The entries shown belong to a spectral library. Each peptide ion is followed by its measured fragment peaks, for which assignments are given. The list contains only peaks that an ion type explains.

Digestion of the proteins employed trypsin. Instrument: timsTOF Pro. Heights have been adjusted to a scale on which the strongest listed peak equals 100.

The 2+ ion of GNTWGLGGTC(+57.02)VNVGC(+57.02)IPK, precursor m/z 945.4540
441.185=12 [b4-H2O]
516.219=40 [b5]
574.297=77 [y5]
601.305=35 [a6]
629.305=49 [b6]
669.303=71 [b7-NH3]
686.327=20 [b7]
787.411=52 [y7]
800.380=22 [y15-H2O 2+]
809.396=50 [y15 2+]
886.466=18 [y8]
1147.556=30 [y10]
1204.583=35 [y11]
1261.600=100 [y12]
1374.694=20 [y13]
1431.696=16 [y14]
Posterior probability: 0.99

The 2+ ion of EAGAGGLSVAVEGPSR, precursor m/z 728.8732
359.202=7 [y3]
368.157=20 [b5-H2O]
416.223=30 [y4]
425.177=22 [b6-H2O]
443.191=9 [b6]
528.277=8 [a7]
538.262=14 [b7-H2O]
545.269=29 [y5]
556.275=13 [b7]
625.291=9 [b8-H2O]
643.302=11 [b8]
644.333=43 [y6]
715.372=85 [y7]
724.366=10 [b9-H2O]
742.372=7 [b9]
814.440=51 [y8]
894.466=6 [b11-H2O]
901.471=100 [y9]
1014.553=29 [y10]
1071.579=16 [y11]
1128.599=20 [y12]
1129.605=21 [y12 13C]
Posterior probability: 0.99